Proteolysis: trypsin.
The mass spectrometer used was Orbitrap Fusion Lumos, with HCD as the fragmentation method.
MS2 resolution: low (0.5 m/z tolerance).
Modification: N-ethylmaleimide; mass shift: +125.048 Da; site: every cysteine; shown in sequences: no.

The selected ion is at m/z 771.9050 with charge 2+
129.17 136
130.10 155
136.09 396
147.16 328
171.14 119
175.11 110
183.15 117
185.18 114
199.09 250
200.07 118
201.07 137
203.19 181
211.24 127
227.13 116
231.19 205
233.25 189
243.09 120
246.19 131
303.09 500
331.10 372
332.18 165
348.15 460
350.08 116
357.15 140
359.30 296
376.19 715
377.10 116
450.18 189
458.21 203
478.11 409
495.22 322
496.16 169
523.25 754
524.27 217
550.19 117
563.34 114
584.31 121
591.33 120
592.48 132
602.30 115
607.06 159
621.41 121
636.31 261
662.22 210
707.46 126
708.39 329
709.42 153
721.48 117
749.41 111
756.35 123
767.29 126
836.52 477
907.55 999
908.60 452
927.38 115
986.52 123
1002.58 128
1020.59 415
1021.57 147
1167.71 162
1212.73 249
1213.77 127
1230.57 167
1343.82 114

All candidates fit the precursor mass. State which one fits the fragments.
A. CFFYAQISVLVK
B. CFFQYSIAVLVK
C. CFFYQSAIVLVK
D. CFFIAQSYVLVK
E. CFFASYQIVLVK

D
b and y ions matched to peaks: 9 for A, 9 for B, 9 for C, 15 for D and 10 for E.

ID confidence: very strong, 99%
Fragment ions: {"y1-H2O": 129.17, "y1-NH3": 130.10, "immonium Y": 136.09, "y1": 147.16, "a1": 201.07, "y2": 246.19, "a2": 348.15, "y3": 359.30, "b2": 376.19, "b2 13C": 377.10, "y4": 458.21, "a3": 495.22, "b3": 523.25, "b3 13C": 524.27, "y10^2": 584.31, "y5": 621.41, "b4": 636.31, "b5": 707.46, "y6": 708.39, "y6 13C": 709.42, "y7": 836.52, "y8": 907.55, "y8 13C": 908.60, "y9-H2O": 1002.58, "y9": 1020.59, "y9 13C": 1021.57, "y10": 1167.71}